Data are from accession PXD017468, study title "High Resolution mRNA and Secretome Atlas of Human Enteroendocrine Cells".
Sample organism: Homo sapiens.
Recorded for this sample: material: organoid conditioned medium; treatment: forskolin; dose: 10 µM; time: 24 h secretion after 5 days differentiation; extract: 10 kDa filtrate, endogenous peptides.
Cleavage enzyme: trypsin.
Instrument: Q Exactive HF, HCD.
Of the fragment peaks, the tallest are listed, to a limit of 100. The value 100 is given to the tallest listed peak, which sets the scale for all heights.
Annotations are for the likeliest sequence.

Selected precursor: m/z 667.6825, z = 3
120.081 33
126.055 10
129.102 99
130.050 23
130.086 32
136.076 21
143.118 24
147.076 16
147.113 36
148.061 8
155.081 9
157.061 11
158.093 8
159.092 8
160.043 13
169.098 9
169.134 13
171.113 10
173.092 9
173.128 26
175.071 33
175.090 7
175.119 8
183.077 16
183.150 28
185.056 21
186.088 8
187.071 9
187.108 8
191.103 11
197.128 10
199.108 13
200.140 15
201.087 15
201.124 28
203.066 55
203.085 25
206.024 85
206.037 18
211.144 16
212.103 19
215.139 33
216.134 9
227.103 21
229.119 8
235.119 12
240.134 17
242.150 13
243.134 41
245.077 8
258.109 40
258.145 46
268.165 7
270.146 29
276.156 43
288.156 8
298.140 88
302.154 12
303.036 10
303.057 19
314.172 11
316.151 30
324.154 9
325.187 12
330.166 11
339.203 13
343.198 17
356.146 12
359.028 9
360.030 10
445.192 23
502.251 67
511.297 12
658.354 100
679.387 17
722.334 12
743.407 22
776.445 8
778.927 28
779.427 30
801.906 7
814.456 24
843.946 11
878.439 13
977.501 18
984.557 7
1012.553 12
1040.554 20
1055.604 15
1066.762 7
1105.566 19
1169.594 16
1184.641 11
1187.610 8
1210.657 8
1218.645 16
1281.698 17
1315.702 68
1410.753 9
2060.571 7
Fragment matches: y1 147.11, y2 276.16, y4 502.25, y6 722.33, y7 878.44, y8 977.50, y9 1105.57, y10 1218.65, y11 1315.70, y11^2 658.35, y13^2 743.41, y14^2 778.93, b2 203.07, b3 316.15, b4 445.19, y1-18 129.10, y1-17 130.09, y2-18 258.15, y5-18^2 324.15, b2-18 185.06, b3-18 298.14, a2 175.07, a3 288.16, int AGL 242.15, int EAG 258.11, int GLP 268.17, int LEA 314.17, int SLE 330.17, int PLQ 339.20, int PEE 356.15, immonium Y 136.08, y14^2 iso1 779.43
Likeliest peptide: DSLEAGLPLQVRGYPEEK
Probability: 0.99
Competing matches: none close
Modifications: none; Calculated mass: 2000.0215 Da; Mass error: +2.1 ppm; Protein: Chromogranin-A (CHGA, P10645); Protein positions: 401-418; Neutral mass: 2000.026 Da; Termini: one end was not made by the enzyme